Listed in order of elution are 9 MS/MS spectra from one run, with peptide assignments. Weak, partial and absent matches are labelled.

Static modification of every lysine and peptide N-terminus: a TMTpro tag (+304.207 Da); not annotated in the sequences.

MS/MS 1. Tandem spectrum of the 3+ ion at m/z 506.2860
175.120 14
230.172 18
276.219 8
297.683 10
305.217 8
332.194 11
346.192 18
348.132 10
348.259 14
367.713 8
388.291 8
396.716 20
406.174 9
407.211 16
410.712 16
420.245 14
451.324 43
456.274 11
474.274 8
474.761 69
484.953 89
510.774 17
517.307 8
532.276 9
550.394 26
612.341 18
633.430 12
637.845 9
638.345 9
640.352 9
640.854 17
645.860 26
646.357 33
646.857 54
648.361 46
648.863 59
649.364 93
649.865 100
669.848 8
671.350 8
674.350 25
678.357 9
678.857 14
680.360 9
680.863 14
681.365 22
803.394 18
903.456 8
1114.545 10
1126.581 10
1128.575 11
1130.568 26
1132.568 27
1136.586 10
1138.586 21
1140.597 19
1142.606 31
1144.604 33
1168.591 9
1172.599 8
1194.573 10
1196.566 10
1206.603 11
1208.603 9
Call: DRDEM[+15.9949]VK [fairly confident]
Interpreted peaks:
m/z 484.953: p-CH4SO+++
m/z 451.324: y1+
m/z 550.394: y2+
m/z 674.350: b3-NH3+
m/z 346.192: b3++
m/z 803.394: b4-NH3+
m/z 410.712: b4++
m/z 420.245: b1+
m/z 633.430: y3-CH4SO+
m/z 305.217: whole tag
m/z 903.456: b5-CH4SO+

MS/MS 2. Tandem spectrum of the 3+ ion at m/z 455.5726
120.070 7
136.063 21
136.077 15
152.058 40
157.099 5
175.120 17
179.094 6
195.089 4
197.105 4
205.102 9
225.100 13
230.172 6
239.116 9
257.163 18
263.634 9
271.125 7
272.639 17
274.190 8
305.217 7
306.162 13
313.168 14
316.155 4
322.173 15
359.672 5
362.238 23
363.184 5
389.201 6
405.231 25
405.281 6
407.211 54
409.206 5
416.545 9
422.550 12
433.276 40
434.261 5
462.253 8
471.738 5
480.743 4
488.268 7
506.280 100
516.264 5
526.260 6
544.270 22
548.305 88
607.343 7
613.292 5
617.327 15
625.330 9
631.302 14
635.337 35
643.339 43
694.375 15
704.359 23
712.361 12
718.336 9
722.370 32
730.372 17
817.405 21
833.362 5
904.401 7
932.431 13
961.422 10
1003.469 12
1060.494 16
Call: GADSSHTMRV [confident]
Interpreted peaks:
m/z 506.280: y4+
m/z 548.305: b3+
m/z 643.339: y5+
m/z 433.276: b2+
m/z 635.337: b4+
m/z 722.370: b5+
m/z 405.231: y3+
m/z 362.238: b1+
m/z 704.359: b5-H2O+
m/z 817.405: y7+
m/z 257.163: y2-NH3+
m/z 730.372: y6+
m/z 322.173: y5++
m/z 694.375: a5+
m/z 617.327: b4-H2O+
m/z 313.168: y5-H2O++
m/z 225.100: int SH
m/z 932.431: y8+
m/z 1003.469: y9+
m/z 712.361: y6-H2O+
m/z 625.330: y5-H2O+
m/z 239.116: int HT
m/z 274.190: y2+
m/z 305.217: whole tag
m/z 607.343: a4+
m/z 488.268: y4-H2O+
m/z 405.281: a2+
m/z 389.201: int TMR
m/z 526.260: int HTMR
m/z 409.206: y7++
m/z 471.738: b7-H2O++
m/z 197.105: int SH-CO
m/z 480.743: b7++

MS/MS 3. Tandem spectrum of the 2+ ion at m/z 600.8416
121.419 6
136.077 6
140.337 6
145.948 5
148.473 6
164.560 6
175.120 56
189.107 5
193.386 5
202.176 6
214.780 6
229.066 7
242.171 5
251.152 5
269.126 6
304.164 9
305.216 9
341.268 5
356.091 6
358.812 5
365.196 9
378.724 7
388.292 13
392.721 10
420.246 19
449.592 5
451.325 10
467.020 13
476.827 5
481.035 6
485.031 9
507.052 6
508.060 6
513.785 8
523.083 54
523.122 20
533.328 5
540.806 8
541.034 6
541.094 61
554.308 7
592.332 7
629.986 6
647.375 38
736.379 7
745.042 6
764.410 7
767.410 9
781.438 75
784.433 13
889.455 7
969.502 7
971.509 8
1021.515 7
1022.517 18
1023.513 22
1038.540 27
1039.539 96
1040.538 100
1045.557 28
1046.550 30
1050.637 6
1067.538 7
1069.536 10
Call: DLNHIER [confident]
Interpreted peaks:
m/z 781.438: y6+
m/z 175.120: y1+
m/z 647.375: b3+
m/z 420.246: b1+
m/z 784.433: b4+
m/z 392.721: b4++
m/z 304.164: y2+
m/z 365.196: int LNH
m/z 305.216: whole tag
m/z 767.410: b4-NH3+
m/z 513.785: b6++
m/z 554.308: y4+
m/z 592.332: p-NH3++
m/z 764.410: y6-NH3+
m/z 533.328: b2+

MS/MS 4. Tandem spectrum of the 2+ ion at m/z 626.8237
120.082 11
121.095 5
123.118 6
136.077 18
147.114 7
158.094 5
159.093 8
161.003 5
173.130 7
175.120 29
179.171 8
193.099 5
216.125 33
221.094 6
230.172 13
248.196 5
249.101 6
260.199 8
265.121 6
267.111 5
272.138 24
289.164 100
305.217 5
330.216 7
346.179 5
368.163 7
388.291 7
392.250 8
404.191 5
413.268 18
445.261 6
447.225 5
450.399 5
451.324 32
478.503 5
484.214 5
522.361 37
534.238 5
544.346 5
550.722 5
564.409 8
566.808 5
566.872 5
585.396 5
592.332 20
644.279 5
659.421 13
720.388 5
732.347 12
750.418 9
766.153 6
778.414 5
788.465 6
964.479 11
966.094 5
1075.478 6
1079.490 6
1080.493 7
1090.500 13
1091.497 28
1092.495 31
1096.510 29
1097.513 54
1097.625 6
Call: SEAWADNR [confident]
Interpreted peaks:
m/z 289.164: y2+
m/z 175.120: y1+
m/z 272.138: y2-NH3+
m/z 592.332: b3+
m/z 732.347: y6+
m/z 964.479: b6+
m/z 750.418: a4+
m/z 159.093: imm. W
m/z 392.250: b1+
m/z 158.094: y1-NH3+
m/z 404.191: y3+
m/z 778.414: b4+
m/z 644.279: y5-NH3+
m/z 305.217: whole tag

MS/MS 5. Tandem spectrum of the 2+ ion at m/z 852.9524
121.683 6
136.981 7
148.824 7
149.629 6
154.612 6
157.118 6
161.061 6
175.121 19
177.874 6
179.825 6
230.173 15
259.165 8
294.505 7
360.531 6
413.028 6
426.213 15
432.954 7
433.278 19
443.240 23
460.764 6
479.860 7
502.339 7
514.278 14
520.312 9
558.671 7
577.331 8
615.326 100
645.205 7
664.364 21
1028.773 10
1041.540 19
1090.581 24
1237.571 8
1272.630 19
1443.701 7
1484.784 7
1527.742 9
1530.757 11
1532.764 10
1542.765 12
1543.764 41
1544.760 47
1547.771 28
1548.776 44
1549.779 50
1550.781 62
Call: QSGSPTLDTAPNGR [confident]
Interpreted peaks:
m/z 615.326: y6+
m/z 1090.581: b8+
m/z 443.240: y4+
m/z 664.364: b4+
m/z 1041.540: y10+
m/z 1272.630: y13+
m/z 175.121: y1+
m/z 433.278: b1+
m/z 426.213: y4-NH3+
m/z 514.278: y5+
m/z 520.312: b2+
m/z 577.331: b3+

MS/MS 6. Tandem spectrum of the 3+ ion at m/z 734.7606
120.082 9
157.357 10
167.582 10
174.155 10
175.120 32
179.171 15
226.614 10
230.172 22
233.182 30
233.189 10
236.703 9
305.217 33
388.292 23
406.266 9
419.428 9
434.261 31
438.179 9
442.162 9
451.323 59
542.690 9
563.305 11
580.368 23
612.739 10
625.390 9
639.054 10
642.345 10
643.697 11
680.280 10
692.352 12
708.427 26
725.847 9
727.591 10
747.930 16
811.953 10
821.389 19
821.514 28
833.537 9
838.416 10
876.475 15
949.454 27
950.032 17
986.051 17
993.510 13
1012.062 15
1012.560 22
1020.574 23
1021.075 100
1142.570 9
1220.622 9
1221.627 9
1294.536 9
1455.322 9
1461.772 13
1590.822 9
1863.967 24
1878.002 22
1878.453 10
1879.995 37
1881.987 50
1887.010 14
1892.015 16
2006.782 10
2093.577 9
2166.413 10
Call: EEEEQKLQEK [confident]
Interpreted peaks:
m/z 451.323: y1+
m/z 305.217: whole tag
m/z 434.261: b1+
m/z 821.514: y4+
m/z 949.454: b5+
m/z 708.427: y3+
m/z 580.368: y2+
m/z 821.389: b4+
m/z 747.930: b7++
m/z 876.475: b9++
m/z 692.352: b3+
m/z 563.305: b2+
m/z 811.953: b8++
m/z 406.266: a1+

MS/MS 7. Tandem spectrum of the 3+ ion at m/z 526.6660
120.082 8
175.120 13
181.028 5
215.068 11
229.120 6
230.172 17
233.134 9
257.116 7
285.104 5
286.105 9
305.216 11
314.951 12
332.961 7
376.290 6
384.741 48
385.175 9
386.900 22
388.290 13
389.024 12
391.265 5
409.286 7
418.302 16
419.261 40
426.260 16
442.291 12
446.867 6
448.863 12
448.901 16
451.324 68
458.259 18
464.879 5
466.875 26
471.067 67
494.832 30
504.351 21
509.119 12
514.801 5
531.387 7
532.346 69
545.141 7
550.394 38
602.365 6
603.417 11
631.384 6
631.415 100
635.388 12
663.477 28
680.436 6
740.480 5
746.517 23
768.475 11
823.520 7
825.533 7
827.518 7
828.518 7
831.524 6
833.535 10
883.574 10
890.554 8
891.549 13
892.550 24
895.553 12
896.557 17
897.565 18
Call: NIVHM[+15.9949]LVK [confident]
Interpreted peaks:
m/z 631.415: b3+
m/z 532.346: b2+
m/z 451.324: y1+
m/z 384.741: b4++
m/z 419.261: b1+
m/z 550.394: y2+
m/z 663.477: y3+
m/z 746.517: y4-CH4SO+
m/z 504.351: a2+
m/z 458.259: b5++
m/z 305.216: whole tag
m/z 603.417: a3+
m/z 768.475: b4+
m/z 883.574: y5-CH4SO+
m/z 285.104: int HM[+15.9949]
m/z 391.265: a1+
m/z 514.801: b6++
m/z 740.480: a4+

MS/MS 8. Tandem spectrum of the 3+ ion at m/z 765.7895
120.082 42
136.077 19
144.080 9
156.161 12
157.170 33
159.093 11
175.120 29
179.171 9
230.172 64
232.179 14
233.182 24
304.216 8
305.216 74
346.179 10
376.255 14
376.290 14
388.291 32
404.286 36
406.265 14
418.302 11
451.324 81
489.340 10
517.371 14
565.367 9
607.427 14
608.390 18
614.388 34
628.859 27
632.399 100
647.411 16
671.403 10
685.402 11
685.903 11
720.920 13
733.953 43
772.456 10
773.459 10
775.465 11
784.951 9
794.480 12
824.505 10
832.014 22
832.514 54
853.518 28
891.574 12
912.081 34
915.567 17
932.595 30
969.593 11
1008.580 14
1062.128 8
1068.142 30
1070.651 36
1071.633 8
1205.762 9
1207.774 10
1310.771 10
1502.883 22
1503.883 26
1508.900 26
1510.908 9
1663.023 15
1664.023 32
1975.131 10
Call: KEAMMGLAQIYK [tentative]; KEAMMGLAQLYK [doubtful]
These differ only by I and L, which have the same mass.
Interpreted peaks under the best match:
m/z 451.324: y1+
m/z 305.216: whole tag
m/z 614.388: y2+
m/z 628.859: b6++
m/z 136.077: imm. Y
m/z 720.920: b8++
m/z 685.903: b7++ iso1
m/z 685.402: b7++
m/z 784.951: b9++

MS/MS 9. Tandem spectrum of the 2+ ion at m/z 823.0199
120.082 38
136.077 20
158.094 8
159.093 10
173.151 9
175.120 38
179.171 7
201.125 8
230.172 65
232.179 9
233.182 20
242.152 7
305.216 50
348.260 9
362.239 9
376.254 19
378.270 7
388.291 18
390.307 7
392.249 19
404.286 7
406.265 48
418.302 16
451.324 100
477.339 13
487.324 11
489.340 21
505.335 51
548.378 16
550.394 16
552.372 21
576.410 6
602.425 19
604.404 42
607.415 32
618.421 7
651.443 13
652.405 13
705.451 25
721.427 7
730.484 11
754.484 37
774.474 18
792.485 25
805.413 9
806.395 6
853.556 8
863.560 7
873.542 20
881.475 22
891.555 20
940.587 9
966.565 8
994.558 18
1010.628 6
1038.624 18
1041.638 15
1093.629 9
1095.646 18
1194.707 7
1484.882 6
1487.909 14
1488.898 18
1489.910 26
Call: TVVTSVFGVK [confident]
Interpreted peaks:
m/z 451.324: y1+
m/z 505.335: b2+
m/z 305.216: whole tag
m/z 406.265: b1+
m/z 604.404: b3+
m/z 120.082: imm. F
m/z 754.484: y4+
m/z 607.415: y3+
m/z 792.485: b5+
m/z 705.451: b4+
m/z 873.542: b6-H2O+
m/z 891.555: b6+
m/z 774.474: b5-H2O+
m/z 1038.624: b7+
m/z 1095.646: b8+
m/z 550.394: y2+
m/z 1041.638: y7+
m/z 477.339: a2+
m/z 487.324: b2-H2O+
m/z 940.587: y6+
m/z 201.125: int VT
m/z 853.556: y5+
m/z 1194.707: b9+
m/z 378.270: a1+
m/z 863.560: a6+
m/z 576.410: a3+
m/z 1010.628: a7+

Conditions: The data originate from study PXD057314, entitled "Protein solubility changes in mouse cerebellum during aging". The sample was taken from Mus musculus. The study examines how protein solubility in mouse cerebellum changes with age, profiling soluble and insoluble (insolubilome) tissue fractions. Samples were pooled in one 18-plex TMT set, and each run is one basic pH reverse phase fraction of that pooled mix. Tissue fractions separated on short gels, in-gel trypsin digestion, TMT 18-plex labelling, pooling, basic pH RP offline fractionation, then nano C18 RP LC-MS/MS (90 min) on Orbitrap Exploris 480 in data-dependent HCD mode. Sample details: run type: fraction series; material: cerebellum; fraction: 42. Enzymatic digestion was performed using trypsin. Precursors were fragmented using HCD; instrument: Orbitrap Exploris 480.